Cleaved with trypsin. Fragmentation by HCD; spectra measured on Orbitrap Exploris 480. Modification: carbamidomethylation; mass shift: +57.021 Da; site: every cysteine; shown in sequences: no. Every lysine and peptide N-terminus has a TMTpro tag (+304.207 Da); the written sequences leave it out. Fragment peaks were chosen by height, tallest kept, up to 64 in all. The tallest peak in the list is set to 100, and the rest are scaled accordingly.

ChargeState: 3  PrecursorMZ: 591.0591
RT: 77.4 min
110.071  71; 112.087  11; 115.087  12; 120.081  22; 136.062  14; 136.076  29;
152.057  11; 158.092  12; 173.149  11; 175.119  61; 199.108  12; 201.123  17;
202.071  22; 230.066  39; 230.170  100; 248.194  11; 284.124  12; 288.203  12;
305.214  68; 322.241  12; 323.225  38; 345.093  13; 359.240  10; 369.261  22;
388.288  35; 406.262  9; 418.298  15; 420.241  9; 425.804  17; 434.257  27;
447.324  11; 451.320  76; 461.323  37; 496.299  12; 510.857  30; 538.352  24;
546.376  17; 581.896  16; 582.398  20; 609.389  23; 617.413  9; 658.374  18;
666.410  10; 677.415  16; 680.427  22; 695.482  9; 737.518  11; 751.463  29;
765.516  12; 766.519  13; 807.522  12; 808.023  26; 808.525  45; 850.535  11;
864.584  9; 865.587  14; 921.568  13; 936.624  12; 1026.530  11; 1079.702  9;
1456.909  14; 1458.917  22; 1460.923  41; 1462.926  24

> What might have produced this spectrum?
KIAVAAASK
Reliability: 99%

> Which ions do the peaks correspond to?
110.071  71 unknown; 112.087  11 unknown; 115.087  12 unknown; 120.081  22 unknown; 136.062  14 unknown; 136.076  29 unknown;
152.057  11 unknown; 158.092  12 unknown; 173.149  11 unknown; 175.119  61 unknown; 199.108  12 unknown; 201.123  17 unknown;
202.071  22 unknown; 230.066  39 unknown; 230.170  100 unknown; 248.194  11 unknown; 284.124  12 unknown; 288.203  12 unknown;
305.214  68 cleaved tag; 322.241  12 unknown; 323.225  38 unknown; 345.093  13 unknown; 359.240  10 unknown; 369.261  22 b1(2+);
388.288  35 unknown; 406.262  9 unknown; 418.298  15 unknown; 420.241  9 unknown; 425.804  17 b2(2+); 434.257  27 unknown;
447.324  11 unknown; 451.320  76 y1; 461.323  37 b3(2+); 496.299  12 unknown; 510.857  30 b4(2+); 538.352  24 y2;
546.376  17 b5(2+); 581.896  16 b6(2+); 582.398  20 b6(2+) iso1; 609.389  23 y3; 617.413  9 b7(2+); 658.374  18 unknown;
666.410  10 unknown; 677.415  16 unknown; 680.427  22 y4; 695.482  9 unknown; 737.518  11 b1; 751.463  29 y5;
765.516  12 unknown; 766.519  13 unknown; 807.522  12 unknown; 808.023  26 unknown; 808.525  45 unknown; 850.535  11 y6;
864.584  9 unknown; 865.587  14 unknown; 921.568  13 y7; 936.624  12 unknown; 1026.530  11 unknown; 1079.702  9 unknown;
1456.909  14 unknown; 1458.917  22 unknown; 1460.923  41 unknown; 1462.926  24 unknown

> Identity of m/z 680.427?
m/z 680.427 is due to y4, that is, the last 4 residues (AASK), charge 1+.

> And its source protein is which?
Cellular retinoic acid-binding protein 2 (CRABP2, P29373), residues 31 to 39.